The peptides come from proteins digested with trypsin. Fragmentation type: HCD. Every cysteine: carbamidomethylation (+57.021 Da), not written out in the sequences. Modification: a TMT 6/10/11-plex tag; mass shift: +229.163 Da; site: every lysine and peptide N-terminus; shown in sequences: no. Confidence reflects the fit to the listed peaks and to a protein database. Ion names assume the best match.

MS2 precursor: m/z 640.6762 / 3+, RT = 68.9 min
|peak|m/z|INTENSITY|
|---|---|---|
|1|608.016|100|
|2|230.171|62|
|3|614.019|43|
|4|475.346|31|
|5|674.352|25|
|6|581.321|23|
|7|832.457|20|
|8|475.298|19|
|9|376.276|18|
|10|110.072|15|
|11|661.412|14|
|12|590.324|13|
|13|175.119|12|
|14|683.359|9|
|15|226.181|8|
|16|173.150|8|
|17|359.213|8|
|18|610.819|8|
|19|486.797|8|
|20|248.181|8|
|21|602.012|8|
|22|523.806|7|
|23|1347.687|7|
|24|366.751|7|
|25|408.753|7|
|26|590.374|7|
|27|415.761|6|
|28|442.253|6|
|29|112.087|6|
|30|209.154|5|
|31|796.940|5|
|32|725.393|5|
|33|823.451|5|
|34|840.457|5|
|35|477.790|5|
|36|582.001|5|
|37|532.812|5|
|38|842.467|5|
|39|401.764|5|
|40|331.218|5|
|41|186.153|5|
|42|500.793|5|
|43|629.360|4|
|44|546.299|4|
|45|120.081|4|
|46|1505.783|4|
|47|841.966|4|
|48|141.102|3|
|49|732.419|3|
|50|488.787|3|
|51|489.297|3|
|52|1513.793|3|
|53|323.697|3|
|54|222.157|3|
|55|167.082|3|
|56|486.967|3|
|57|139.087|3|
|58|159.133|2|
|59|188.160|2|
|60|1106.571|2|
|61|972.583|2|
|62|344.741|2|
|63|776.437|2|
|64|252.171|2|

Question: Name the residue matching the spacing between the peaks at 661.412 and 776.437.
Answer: Here the gap is 115.025, a match for aspartate (D) with its residue mass of 115.027.

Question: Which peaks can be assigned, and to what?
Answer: y1 +K = 376.28 | y2 +V = 475.35 | y3 +D = 590.37 | y4 +A = 661.41 | y5 +D = 776.44 | b1 +E = 359.21 | b4++ +KGG = 415.76 | b5++ +F = 489.30 | y9-H3PO4 = 1106.57 | y10-H3PO4++ = 732.42 | b6-H3PO4++ = 523.81 | b7-H3PO4++ = 581.32 | b9-H3PO4 = 1347.69 | b9-H3PO4++ = 674.35 | a1 = 331.22 | precursor-H3PO4+++ = 608.02 | immonium F = 120.08 | whole tag = 230.17

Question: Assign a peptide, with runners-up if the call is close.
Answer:
* EKGGFS[+79.9663]DADVK - 99%

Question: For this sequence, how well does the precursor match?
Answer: The error is +3.0 ppm, given a calculated m/z of 640.6743.

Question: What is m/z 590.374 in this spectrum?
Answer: m/z: 590.374 | Ion: y3 | Description: the last 3 residues (DVK), charge 1+

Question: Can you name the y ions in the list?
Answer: y1, y2, y3, y4 and y5.